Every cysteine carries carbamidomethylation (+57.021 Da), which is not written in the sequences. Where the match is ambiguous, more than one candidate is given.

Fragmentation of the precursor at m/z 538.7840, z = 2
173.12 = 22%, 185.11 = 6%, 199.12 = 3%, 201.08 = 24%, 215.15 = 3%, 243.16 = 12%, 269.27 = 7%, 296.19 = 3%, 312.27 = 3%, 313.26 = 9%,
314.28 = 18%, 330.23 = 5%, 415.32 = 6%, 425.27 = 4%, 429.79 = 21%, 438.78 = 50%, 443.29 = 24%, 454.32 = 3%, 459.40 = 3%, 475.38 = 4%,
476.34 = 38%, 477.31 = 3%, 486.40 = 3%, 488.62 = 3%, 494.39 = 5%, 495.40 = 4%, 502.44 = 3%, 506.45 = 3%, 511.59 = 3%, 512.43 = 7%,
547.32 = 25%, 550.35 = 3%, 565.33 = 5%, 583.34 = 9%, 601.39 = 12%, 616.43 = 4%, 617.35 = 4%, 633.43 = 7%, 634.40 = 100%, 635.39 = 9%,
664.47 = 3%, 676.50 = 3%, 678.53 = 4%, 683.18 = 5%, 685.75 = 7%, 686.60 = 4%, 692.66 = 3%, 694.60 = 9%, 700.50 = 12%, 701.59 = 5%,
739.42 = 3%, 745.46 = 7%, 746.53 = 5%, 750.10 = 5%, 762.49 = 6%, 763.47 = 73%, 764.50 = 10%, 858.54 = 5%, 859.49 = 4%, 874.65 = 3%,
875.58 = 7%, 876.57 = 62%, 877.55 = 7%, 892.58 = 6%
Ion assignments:
ion	m/z
y1	185.11
y2	313.26
y3	476.34
y4	547.32
y5	634.40
y6	763.47
y7	876.57
y7++	438.78
b2	201.08
b3	314.28
b4	443.29
b6	601.39
b8	892.58
y5-H2O	616.43
y5-NH3	617.35
y6-H2O	745.46
y7-H2O	858.54
y7-H2O++	429.79
b4-H2O	425.27
b5-H2O	512.43
b6-H2O	583.34
b8-NH3	875.58
a2	173.12
a4	415.32
y3 iso1	477.31
y5 iso1	635.39
y7 iso1	877.55
Peptide: SLLESAYQR[Label:13C(6)15N(4)]
Conf.: near certain, 99%
Other contenders: n/a
Calculated mass: 1075.5537 Da; Precursor error: -0.3 ppm; Explained intensity: 76%; Cleavages seen: 7 of 8; Source protein: Paired amphipathic helix protein Sin3a (Sin3a, Q60520); Organism: Mus musculus; Precursor neutral mass: 1075.553 Da

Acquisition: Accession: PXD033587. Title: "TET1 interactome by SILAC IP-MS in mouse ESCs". Source organism: Mus musculus. The digestion used trypsin. Instrument: LTQ Orbitrap Velos, CID. MS2 resolution: low (0.5 m/z tolerance).